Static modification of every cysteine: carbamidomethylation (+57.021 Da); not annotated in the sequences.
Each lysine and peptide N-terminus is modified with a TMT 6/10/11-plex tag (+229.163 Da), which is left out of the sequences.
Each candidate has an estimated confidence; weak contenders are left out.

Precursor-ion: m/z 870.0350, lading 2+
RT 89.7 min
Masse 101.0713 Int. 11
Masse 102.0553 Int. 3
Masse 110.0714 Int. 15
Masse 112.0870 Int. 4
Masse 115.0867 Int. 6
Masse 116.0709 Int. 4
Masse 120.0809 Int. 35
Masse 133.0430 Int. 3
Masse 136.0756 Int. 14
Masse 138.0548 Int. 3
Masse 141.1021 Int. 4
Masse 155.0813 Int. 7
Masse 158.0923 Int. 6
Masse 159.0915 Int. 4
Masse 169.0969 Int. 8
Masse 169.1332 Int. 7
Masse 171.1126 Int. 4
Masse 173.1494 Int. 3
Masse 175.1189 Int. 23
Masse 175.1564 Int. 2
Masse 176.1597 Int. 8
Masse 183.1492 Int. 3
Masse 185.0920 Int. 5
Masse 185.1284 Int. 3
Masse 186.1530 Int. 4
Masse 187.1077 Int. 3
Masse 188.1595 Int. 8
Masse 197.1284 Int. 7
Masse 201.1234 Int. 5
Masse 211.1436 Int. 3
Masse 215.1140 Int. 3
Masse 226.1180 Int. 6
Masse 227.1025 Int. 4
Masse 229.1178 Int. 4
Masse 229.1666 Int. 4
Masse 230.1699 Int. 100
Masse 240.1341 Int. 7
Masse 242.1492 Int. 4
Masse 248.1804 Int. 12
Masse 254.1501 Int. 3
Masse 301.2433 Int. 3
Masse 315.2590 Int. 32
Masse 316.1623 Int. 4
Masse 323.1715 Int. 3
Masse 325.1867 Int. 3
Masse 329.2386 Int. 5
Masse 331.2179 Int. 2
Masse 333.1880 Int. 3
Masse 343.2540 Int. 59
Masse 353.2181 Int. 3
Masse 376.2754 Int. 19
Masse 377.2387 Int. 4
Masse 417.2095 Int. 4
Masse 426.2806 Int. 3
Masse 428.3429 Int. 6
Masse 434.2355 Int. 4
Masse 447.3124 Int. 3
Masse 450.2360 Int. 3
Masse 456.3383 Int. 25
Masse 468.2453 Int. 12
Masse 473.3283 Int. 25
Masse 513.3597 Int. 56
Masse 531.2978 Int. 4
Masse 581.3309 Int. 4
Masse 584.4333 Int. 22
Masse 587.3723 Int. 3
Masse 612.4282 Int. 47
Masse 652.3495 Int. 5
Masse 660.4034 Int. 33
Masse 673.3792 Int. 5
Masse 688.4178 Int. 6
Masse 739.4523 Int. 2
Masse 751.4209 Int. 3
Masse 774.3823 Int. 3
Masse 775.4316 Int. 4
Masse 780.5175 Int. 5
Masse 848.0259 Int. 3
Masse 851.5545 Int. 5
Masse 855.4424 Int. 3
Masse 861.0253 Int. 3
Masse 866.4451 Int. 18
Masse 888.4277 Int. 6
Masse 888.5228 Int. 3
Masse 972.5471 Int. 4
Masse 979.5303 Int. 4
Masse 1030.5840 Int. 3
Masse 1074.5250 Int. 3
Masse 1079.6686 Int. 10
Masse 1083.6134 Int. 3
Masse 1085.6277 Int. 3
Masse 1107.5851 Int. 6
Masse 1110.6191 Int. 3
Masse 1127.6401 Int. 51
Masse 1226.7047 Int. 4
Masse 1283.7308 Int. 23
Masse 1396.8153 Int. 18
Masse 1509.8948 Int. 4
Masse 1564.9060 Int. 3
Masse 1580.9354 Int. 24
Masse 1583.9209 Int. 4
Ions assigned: {"175.1189": "y1+", "333.1880": "y3+", "434.2355": "y4+", "660.4034": "y6+", "775.4316": "y7+", "888.5228": "y8+", "1030.5840": "y10+", "1127.6401": "y11+", "1226.7047": "y12+", "1283.7308": "y13+", "1396.8153": "y14+", "343.2540": "b1+", "456.3383": "b2+", "513.3597": "b3+", "612.4282": "b4+", "780.5175": "b6+", "851.5545": "b7+", "1079.6686": "b9+", "158.0923": "y1-NH3+", "215.1140": "y2-NH3+", "316.1623": "y3-NH3+", "417.2095": "y4-NH3+", "1110.6191": "y11-NH3+", "315.2590": "a1+", "428.3429": "a2+", "584.4333": "a4+", "861.0253": "prec-H2O++", "141.1021": "internal-PA-CO", "169.0969": "internal-PA", "169.1332": "internal-VP-CO", "171.1126": "internal-IG", "185.1284": "internal-AL", "197.1284": "internal-VP", "201.1234": "internal-LD-CO", "229.1178": "internal-LD", "240.1341": "internal-PAA", "254.1501": "internal-GVP", "325.1867": "internal-GVPA", "353.2181": "internal-PAAL", "468.2453": "internal-PAALD", "581.3309": "internal-PAALDL", "112.0870": "imm R-NH3", "230.1699": "whole tag"}
Plausible peptides:
- LIGVPAALDLITTGR (confidence 0.99)
Modifications: only the fixed ones
Chemical formula: C76[13C]4H140N19[15N]O22
Share of listed intensity explained: 64%
Backbone bonds with an ion: 12 of 14
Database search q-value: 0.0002
From protein: Peroxisomal bifunctional enzyme (EHHADH, A0A669C244)
Position in protein: 141-155
Neutral mass: 1738.055 Da
Stretches of unproven order: T13-G14

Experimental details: Sample source (organism): Oreochromis niloticus niloticus. Protease for the digest: trypsin. Spectra were acquired by HCD fragmentation; the instrument was Q Exactive.